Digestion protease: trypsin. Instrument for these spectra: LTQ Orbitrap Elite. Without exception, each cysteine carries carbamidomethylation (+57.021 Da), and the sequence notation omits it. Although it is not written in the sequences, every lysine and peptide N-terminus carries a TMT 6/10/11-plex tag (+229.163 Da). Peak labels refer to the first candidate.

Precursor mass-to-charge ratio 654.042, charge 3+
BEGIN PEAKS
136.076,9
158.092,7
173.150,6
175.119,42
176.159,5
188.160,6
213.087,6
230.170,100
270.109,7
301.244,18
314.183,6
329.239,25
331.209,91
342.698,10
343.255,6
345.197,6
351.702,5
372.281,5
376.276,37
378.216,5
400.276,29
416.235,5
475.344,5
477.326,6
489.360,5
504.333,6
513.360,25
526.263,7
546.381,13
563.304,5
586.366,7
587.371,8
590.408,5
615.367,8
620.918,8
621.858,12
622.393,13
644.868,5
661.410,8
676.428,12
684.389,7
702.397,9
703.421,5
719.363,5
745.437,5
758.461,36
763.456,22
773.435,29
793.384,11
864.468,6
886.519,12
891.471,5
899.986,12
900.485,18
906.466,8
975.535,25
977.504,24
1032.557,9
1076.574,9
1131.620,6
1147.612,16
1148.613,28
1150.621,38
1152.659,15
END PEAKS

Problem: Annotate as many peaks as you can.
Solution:
376.276,y1 +K
475.344,y2 +V
546.381,y3 +A
661.410,y4 +D
331.209,y4²⁺
758.461,y5 +P
343.255,b1 +L
615.367,b4 +SGQ
702.397,b5 +S
773.435,b6 +A
886.519,b7 +I
684.389,b5-H2O
587.371,a4
745.437,a6
230.170,tag ion

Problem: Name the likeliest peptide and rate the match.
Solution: LSGQSAISTQPDAVK, 98%

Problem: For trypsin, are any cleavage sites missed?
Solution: None present.

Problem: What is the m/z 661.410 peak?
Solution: m/z 661.410 is assigned as y4, that is, the last 4 residues (DAVK), charge 1+.

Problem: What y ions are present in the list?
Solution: y1, y2, y3, y4 and y5.

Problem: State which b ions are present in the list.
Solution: b1, b4, b5, b6 and b7.